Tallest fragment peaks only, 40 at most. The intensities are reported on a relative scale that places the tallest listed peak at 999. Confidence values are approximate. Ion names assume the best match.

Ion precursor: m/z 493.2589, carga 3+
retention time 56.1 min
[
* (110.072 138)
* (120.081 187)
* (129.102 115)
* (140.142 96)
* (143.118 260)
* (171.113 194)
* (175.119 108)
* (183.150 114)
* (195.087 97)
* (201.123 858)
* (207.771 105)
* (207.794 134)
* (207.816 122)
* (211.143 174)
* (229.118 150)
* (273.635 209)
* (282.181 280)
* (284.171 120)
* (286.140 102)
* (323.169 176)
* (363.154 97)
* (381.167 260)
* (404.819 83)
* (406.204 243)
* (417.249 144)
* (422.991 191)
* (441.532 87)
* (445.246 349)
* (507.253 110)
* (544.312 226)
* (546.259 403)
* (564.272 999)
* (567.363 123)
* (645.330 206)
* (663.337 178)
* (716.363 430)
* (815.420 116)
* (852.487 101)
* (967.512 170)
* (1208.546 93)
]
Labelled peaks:
y_1 +R: 175.12
y_4 +GSS: 406.20
y_5 +T: 507.25
y_6 +G: 564.27
y_7 +V: 663.34
b_2 +PL: 211.14
b_3 +A: 282.18
b_4 +Y: 445.25
b_5 +V: 544.31
b_7 +GD: 716.36
b_8 +V: 815.42
y_6-H2O: 546.26
y_6-H2O^2+: 273.64
y_7-H2O: 645.33
y_7-H2O^2+: 323.17
a_2: 183.15
a_4: 417.25
Interpretation: PLAYVGDVVGTGSSR
Chance of being right: 99%
Lower-ranked matches: none in contention
Calculated monoisotopic mass: 1476.7573 Da | Share of listed intensity explained: 53% | Order not shown by the fragments: P1-L2, G6-D7, G12-S14

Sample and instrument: Digestion was done with trypsin. The peptide ions were fragmented by HCD; the mass spectrometer was Q Exactive.